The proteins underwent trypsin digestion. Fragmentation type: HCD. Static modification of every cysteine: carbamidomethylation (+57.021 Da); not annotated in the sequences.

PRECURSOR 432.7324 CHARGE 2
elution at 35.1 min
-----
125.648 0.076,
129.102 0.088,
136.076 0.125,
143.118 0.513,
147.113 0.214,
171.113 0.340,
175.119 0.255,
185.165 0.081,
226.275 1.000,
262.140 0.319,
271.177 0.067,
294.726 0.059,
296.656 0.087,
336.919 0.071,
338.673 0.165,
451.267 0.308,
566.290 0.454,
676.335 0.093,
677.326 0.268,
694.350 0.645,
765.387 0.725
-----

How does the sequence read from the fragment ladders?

Precursor m/z 432.7324 at 2+ works out to 863.450 Da neutral mass.

y ladder from the C-terminus, baseline water + proton = 19.018:
y1 175.119: +156.101 = R
y3 451.267: +276.148 = a gap (could be L/I + Y, in either order)
y4 566.290: +115.023 = D
y5 694.350: +128.060 = Q
y6 765.387: +71.037 = A
The whole peptide (MH+) lies 99.07 above the last y ion, matching V

Result: VAQD[276.148 Da]R, incomplete where a mass is shown.

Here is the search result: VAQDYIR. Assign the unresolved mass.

YI accounts for the 276.148 gap (calc. 276.147).
The whole peptide comes to 863.450 Da, against 863.450 measured.

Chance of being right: 99%
Marked peaks: 175.119 (y1+) | 451.267 (y3+) | 566.290 (y4+) | 694.350 (y5+) | 765.387 (y6+) | 171.113 (b2+) | 676.335 (y5-H2O+) | 677.326 (y5-NH3+) | 338.673 (y5-H2O++) | 143.118 (a2+) | 271.177 (a3+) | 136.076 (immonium Y)